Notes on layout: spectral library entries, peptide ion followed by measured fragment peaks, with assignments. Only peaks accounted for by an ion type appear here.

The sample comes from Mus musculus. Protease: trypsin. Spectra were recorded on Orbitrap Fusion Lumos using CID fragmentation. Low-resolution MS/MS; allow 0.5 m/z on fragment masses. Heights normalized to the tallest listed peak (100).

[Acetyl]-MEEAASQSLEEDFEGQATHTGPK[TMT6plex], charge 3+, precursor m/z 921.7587
432.14 15 b3
433.16 4 b3+i
473.33 4 y2
503.19 25 b4
504.24 6 b4+i
563.50 15 y9^2
574.27 25 b5
575.30 6 b5+i
628.03 7 y10^2
631.44 4 y4
661.30 11 b6
662.26 5 b6+i
758.95 13 y12^2
771.30 4 b7-H2O
772.34 5 b7-NH3
789.45 4 b7
823.47 11 y13^2
864.46 17 y22^3
876.39 15 b8
877.51 6 b8+i
888.22 39 y14^2
944.81 30 y15^2
988.29 100 y16^2
1052.31 29 y17^2
1095.86 87 y18^2
1118.49 4 b10
1131.38 53 y19^2
1166.98 22 y20^2
Posterior probability: 0.99